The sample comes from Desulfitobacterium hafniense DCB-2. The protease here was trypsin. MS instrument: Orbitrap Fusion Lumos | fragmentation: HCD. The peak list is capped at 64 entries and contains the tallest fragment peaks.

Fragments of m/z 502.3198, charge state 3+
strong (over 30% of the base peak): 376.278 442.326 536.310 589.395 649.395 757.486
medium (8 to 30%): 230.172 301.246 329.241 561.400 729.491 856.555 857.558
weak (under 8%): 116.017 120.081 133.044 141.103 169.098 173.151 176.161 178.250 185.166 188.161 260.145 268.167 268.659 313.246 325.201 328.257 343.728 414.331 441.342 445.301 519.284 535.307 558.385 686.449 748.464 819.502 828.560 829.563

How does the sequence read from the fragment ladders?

Precursor record: m/z 502.3198 | charge 3+ | neutral mass 1503.938 Da.

y series, reading in from the C-terminus, initial value water plus a proton (19.018):
y1 376.278: +357.260 = K(+229.16)
y2 536.310: +160.032 = C(+57.02)
y3 649.395: +113.085 = L/I
y4 748.464: +99.069 = V
y5 819.502: +71.038 = A
MH+ minus the last y ion: 685.44 = unidentified residues

b series (read from the N-terminus; start 1.007, a proton):
b1 329.241: +328.234 = V with the terminal +229.16
b2 442.326: +113.085 = L/I
b3 589.395: +147.069 = F
b4 686.449: +97.054 = P
b5 757.486: +71.037 = A
b6 856.555: +99.069 = V
Difference between MH+ less water and the last b ion: 630.38 = unidentified residues

The peptide assignment is [+229.1629]-VLFPAVIC[+57.0215]K[+229.1629], for which the calculated mass is 1503.925 Da. Caveat: nothing in these steps tells L from I.

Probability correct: 99%
Fragment ions: 376.278 [y1], 536.310 [y2], 268.659 [y2^2], 649.395 [y3], 325.201 [y3^2], 748.464 [y4], 819.502 [y5], 329.241 [b1], 442.326 [b2], 589.395 [b3], 686.449 [b4], 757.486 [b5], 856.555 [b6], 519.284 [y2-NH3], 260.145 [y2-NH3^2], 301.246 [a1], 414.331 [a2], 561.400 [a3], 729.491 [a5], 828.560 [a6], 141.103 [int. PA-CO], 169.098 [int. PA], 268.167 [int. PAV], 120.081 [immonium F], 133.044 [immonium C(cam)], 230.172 [intact tag], 829.563 [a6 isotope], 857.558 [b6 isotope]